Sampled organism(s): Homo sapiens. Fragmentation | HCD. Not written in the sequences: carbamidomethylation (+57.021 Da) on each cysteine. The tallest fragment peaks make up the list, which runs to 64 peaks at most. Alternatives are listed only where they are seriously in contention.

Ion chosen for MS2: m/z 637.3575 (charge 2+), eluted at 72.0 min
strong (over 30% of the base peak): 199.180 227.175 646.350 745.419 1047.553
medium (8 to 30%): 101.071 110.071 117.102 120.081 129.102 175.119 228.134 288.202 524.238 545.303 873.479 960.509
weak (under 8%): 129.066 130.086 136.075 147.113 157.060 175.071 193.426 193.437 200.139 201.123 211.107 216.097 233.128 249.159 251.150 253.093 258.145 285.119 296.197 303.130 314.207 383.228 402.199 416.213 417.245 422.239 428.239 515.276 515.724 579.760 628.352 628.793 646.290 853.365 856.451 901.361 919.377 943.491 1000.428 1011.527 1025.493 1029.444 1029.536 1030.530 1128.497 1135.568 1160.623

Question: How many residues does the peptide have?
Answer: Residue count: 11.

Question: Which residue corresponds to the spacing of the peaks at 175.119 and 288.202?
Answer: The match is leucine or isoleucine (L/I): gap 113.083, residue mass 113.084.

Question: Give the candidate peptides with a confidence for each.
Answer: LLSSQVTQELR
Confidence in the match: high
Runners-up: -

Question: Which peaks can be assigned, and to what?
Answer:
ion	m/z
imm(Q)	101.071
internal SS-H2O	157.060
internal SS	175.071
y1+	175.119
a2+	199.180
internal QV-CO	200.139
internal LS	201.123
internal SQ	216.097
b2+	227.175
internal QV	228.134
internal SSQ-H2O	285.119
y2+	288.202
b3-H2O+	296.197
internal SSQ	303.130
b3+	314.207
b4-H2O+	383.228
internal SSQV	402.199
internal LSSQ	416.213
y3+	417.245
y7-H2O++	428.239
y4+	545.303
parent-H2O++	628.352
y5+	646.350
y6+	745.419
y7-NH3+	856.451
y7+	873.479
y8-NH3+	943.491
y8+	960.509
y9-H2O+	1029.536
y10+	1160.623

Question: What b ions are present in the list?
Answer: b2 and b3.

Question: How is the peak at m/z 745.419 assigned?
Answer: Ion y6+ is the peak at m/z 745.419: the last 6 residues (VTQELR), charge 1+.

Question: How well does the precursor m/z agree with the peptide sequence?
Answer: m/z calculated: 637.3592. Resulting error: -2.6 ppm.